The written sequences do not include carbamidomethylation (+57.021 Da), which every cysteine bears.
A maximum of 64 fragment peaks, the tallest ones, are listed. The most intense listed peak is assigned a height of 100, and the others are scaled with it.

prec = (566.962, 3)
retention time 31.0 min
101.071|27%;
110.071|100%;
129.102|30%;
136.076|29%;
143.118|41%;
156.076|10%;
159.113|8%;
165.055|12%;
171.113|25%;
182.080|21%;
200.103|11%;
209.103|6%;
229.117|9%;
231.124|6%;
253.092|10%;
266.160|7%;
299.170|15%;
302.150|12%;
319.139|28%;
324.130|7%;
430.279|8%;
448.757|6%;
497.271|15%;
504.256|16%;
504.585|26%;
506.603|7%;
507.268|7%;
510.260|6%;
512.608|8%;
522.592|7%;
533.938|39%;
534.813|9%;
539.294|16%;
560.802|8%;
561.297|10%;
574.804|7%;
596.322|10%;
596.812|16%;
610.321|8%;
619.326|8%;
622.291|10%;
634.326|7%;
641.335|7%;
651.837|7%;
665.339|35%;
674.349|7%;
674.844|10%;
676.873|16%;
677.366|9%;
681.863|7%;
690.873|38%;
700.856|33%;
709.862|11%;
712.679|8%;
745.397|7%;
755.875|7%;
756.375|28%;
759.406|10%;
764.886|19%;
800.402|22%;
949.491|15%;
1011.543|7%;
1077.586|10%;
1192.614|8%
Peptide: VAQAHDKPRYTLHY 99%
Modified residues: none | Calculated monoisotopic mass: 1697.8638 Da | Share of listed intensity explained: 68% | Bonds covered: 10 of 13 | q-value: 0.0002 | Species: Homo sapiens | Measured neutral mass: 1697.864 Da
Assigned peaks:
| m/z | ion |
|---|---|
| 182.08 | y1 |
| 319.14 | y2 |
| 949.49 | y7 |
| 1077.59 | y8 |
| 539.29 | y8^2 |
| 1192.61 | y9 |
| 596.81 | y9^2 |
| 665.34 | y10^2 |
| 700.86 | y11^2 |
| 764.89 | y12^2 |
| 510.26 | y12^3 |
| 800.40 | y13^2 |
| 533.94 | y13^3 |
| 171.11 | b2 |
| 299.17 | b3 |
| 507.27 | b5 |
| 622.29 | b6 |
| 634.33 | b11^2 |
| 690.87 | b12^2 |
| 759.41 | b13^2 |
| 755.88 | y12-H2O^2 |
| 756.38 | y12-NH3^2 |
| 574.80 | b10-H2O^2 |
| 681.86 | b12-H2O^2 |
| 143.12 | a2 |
| 561.30 | precursor-NH3^3 |
| 200.10 | int AQ |
| 209.10 | int AH |
| 253.09 | int HD |
| 324.13 | int AHD |
| 101.07 | imm Q |
| 110.07 | imm H |
| 136.08 | imm Y |

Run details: The specimen is from Homo sapiens. Experimental condition: material: prefrontal cortex, sarkosyl-insoluble filament extract; clinical group: FTLD-TDP type C; extract: sarkosyl-insoluble, chymotrypsin digest; fraction: 4. Protein digestion was performed with chymotrypsin. Run on Q Exactive Plus, fragmented with HCD.